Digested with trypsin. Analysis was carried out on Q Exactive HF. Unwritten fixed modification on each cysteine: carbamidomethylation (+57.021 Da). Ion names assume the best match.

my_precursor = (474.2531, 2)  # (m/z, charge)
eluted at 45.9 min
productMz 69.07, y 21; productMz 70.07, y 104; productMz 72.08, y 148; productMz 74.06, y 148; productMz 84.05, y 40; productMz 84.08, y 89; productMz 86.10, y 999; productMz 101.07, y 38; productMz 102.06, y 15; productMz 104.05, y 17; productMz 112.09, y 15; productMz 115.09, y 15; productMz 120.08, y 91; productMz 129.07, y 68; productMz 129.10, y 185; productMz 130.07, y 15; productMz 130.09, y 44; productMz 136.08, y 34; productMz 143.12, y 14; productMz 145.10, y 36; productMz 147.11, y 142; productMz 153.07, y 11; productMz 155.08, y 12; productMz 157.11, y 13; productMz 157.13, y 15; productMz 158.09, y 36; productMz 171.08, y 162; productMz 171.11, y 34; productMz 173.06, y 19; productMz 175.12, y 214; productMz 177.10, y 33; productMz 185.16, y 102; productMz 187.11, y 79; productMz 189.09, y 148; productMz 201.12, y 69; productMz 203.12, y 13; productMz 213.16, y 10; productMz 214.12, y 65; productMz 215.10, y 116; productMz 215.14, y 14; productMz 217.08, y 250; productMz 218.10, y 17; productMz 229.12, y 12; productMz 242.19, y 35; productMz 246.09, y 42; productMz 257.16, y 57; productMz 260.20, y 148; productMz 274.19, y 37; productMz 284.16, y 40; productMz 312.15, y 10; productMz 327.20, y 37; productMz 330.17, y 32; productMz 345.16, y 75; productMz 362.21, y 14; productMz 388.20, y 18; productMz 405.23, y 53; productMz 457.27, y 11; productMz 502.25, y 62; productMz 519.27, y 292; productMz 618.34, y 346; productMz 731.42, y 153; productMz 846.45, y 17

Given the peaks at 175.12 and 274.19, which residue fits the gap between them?
The interval measures 99.07 and matches valine (V), residue mass 99.07.

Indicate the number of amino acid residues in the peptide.
8 residues long.

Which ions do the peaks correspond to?
y1	175.12
y2	274.19
y3	405.23
y4	519.27
y5	618.34
y6	731.42
y7	846.45
b2	217.08
b3	330.17
y1-H2O	157.11
y1-NH3	158.09
y2-NH3	257.16
y3-NH3	388.20
y4-NH3	502.25
b3-H2O	312.15
a1	74.06
a2	189.09
internal IV-CO	185.16
internal DI-CO	201.12
internal IV	213.16
internal VN	214.12
internal NM-CO	218.10
internal DI	229.12
internal NM	246.09
internal IVN	327.20
internal VNM	345.16
immonium V	72.08
immonium L/I	86.10
immonium M	104.05
immonium R-NH3	112.09

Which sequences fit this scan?
TDIVNMVR
Conf.: 99%

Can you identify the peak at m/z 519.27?
m/z 519.27 corresponds to y4, i.e. the last 4 residues (NMVR), charge 1+.

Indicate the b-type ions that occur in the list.
b2 and b3.

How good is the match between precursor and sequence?
The expected m/z is 474.2526, making the error +1.1 ppm.